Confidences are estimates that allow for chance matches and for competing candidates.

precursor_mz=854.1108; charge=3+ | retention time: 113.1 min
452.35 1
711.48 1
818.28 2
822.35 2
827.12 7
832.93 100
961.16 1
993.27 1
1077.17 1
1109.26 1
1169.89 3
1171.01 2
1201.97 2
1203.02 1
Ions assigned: no assignments
Rank 1: [+229.1629]-NTMYM[+15.9949]QNTVSLEEELRK[+229.1629]
Confidence: uncertain, 45%
Alternative assignments: [+229.1629]-NTM[+15.9949]YMQNTVSLEEELRK[+229.1629] - outside chance, 15%; none of these - uncertain, 40%
The fragments leave the site open.
Measured neutral mass: 2559.311 Da

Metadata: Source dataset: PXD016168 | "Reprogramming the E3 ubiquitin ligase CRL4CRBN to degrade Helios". The sample derives from Homo sapiens. Conditions of this sample: run type: fraction series; strain: Jurkat; material: cells; health: T-cell acute lymphoblastic leukemia cell line; time: 4 hours; tmt channels: vehicle (DMSO) x3, ALV1 1 µM, ALV2 1 µM; fraction: 20. Proteolytic enzyme: trypsin. Fragmentation: CID; instrument: Orbitrap Fusion Lumos. Expect fragment mass errors of up to 0.5 m/z.